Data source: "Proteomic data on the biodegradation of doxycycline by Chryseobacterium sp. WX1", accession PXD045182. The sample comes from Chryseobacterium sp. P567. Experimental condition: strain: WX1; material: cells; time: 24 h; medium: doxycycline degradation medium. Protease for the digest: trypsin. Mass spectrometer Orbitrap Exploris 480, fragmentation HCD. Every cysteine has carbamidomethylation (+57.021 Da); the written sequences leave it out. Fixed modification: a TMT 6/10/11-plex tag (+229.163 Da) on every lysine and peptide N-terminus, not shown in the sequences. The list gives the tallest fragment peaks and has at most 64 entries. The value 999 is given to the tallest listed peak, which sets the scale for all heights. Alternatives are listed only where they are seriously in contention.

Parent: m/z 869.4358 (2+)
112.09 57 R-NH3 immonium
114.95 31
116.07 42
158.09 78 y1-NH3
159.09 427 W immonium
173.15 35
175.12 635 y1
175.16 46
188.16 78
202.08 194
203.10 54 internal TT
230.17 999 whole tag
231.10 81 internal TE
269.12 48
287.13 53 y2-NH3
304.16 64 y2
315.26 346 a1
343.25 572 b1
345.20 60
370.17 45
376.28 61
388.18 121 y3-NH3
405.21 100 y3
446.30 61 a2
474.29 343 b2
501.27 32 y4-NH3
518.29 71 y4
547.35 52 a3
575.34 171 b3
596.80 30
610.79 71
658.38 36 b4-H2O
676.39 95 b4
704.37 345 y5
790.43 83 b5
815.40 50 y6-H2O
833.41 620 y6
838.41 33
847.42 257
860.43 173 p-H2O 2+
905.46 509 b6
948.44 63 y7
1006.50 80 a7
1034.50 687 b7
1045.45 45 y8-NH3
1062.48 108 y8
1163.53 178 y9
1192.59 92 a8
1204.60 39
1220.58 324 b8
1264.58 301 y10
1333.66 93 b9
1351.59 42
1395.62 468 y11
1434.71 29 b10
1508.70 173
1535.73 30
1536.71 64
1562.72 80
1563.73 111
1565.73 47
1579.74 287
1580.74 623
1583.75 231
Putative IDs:
1. LMTTNDEWITER, 99%
Modifications: only the fixed ones
Intensity explained: 76%
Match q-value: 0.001
Neutral mass: 1736.857 Da
Stretches of unproven order: none